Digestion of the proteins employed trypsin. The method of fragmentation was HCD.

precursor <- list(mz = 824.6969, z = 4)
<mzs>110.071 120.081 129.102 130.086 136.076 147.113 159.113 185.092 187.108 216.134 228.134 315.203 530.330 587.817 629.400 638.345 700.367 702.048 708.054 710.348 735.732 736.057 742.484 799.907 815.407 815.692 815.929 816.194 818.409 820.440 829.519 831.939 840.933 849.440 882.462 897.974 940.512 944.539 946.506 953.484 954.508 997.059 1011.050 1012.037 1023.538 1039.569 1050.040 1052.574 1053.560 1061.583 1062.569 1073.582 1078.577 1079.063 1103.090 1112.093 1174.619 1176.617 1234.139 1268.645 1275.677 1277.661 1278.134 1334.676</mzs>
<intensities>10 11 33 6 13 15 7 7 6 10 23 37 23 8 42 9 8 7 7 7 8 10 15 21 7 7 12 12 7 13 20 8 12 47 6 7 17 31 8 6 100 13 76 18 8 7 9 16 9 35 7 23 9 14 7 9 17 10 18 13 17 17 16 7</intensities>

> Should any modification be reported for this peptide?
No modifications to list.

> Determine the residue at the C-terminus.
Lysine, written K.

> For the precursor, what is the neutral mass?
3294.758 Da, found by subtracting 1.00728 from the m/z and multiplying the difference by 4.

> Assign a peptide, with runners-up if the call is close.
INIIDNTWRGSRGDVPILTTEDSIVSKPAK
Probability: 99%
Other contenders: none

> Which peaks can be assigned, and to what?
b17++ 954.508
b18++ 1011.050
b15++ 849.440
y6 629.400
y3 315.203
b19++ 1061.583
y1-H2O 129.102
y9 944.539
b2 228.134
y5 530.330
y10 1073.582
b14++ 799.907
y8 829.519
b22++ 1234.139
y11 1174.619
y12 1275.677
b23++ 1277.661
b19-H2O++ 1052.574
y7 742.484
y1 147.113
b23-H2O++ 1268.645
prec-NH3++++ 820.440
b15-NH3++ 840.933
internal-SK 216.134
b21++ 1176.617
b20++ 1112.093
y12++ 638.345
y28+++ 1023.538
y11++ 587.817
b16++ 897.974
b19+++ 708.054
b20-H2O++ 1103.090
internal-VS-CO 159.113
y1-NH3 130.086
b8-NH3 953.484
internal-VS 187.108